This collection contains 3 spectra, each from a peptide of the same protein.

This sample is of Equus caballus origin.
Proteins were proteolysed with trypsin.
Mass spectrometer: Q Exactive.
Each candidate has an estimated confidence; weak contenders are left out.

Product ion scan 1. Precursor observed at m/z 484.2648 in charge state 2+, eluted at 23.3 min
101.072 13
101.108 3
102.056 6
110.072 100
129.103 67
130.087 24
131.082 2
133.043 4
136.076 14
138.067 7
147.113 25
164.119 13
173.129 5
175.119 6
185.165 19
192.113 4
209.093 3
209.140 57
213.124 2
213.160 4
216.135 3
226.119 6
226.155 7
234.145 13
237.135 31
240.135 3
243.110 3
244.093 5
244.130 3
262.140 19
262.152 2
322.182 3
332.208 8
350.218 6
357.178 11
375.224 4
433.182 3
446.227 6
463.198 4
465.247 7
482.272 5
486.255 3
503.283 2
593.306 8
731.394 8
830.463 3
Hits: {"HVLN[Deamidated]QIDK": "99%"}
Fragment assignments:
m/z 110.072: H immonium
m/z 129.103: y1-H2O
m/z 209.140: a2
m/z 237.135: b2
m/z 147.113: y1
m/z 130.087: y1-NH3
m/z 185.165: internal-VL-CO
m/z 262.140: y2
m/z 101.072: Q immonium
m/z 357.178: internal-LN[Deamidated]Q
m/z 332.208: b3-H2O
m/z 593.306: b5
m/z 731.394: y6
m/z 465.247: b4
m/z 350.218: b3
m/z 244.093: internal-N[Deamidated]Q
m/z 213.160: internal-VL
m/z 375.224: y3
m/z 830.463: y7
m/z 244.130: y2-H2O
m/z 486.255: y4-NH3
m/z 101.108: K immonium
m/z 503.283: y4

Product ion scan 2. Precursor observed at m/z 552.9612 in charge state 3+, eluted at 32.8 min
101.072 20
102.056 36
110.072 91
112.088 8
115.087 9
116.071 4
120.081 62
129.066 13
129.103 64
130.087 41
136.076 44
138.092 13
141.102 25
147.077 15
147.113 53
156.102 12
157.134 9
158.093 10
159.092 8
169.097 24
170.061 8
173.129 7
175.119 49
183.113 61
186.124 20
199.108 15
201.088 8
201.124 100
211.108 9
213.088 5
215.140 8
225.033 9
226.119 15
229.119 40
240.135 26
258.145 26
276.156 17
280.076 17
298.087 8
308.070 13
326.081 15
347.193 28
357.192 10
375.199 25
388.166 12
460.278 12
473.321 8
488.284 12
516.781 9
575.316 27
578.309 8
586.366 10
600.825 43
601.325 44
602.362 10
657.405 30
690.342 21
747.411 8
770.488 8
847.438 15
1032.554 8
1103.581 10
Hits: {"EVIDPAK[Carbamidomethyl]C[Carbamidomethyl]NLLAEK": "90%"}
Fragment assignments:
m/z 201.124: a2
m/z 129.103: y1-H2O
m/z 147.113: y1
m/z 601.325: y10(2+)+i
m/z 600.825: y10(2+)
m/z 130.087: y1-NH3
m/z 229.119: b2
m/z 102.056: a1
m/z 347.193: y3
m/z 258.145: y2-H2O
m/z 276.156: y2
m/z 847.438: y7
m/z 388.166: internal-C[Carbamidomethyl]NL
m/z 460.278: y4
m/z 1103.581: y9
m/z 211.108: b2-H2O
m/z 516.781: y8(2+)
m/z 1032.554: y8

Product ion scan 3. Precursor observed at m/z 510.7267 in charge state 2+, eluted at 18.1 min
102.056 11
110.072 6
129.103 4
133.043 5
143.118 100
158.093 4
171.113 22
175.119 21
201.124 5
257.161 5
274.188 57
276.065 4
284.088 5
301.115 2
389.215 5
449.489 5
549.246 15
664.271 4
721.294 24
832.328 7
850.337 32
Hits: {"AVEGDC[Carbamidomethyl]DVR": "99%"}
Fragment assignments:
m/z 143.118: a2
m/z 274.188: y2
m/z 850.337: y7
m/z 721.294: y6
m/z 171.113: b2
m/z 175.119: y1
m/z 549.246: y4
m/z 102.056: E immonium
m/z 832.328: y7-H2O
m/z 389.215: y3
m/z 133.043: C(cam) immonium
m/z 257.161: y2-NH3
m/z 664.271: y5
m/z 276.065: internal-DC[Carbamidomethyl]
m/z 158.093: y1-NH3

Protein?
Alpha-2-HS-glycoprotein (AHSG, A0A5F5Q0V8).

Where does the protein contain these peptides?
HVLNQIDK (58-65), AVEGDCDVR (108-116), EVIDPAKCNLLAEK (211-224).

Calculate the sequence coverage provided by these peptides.
31 of 363 residues, which is 9%.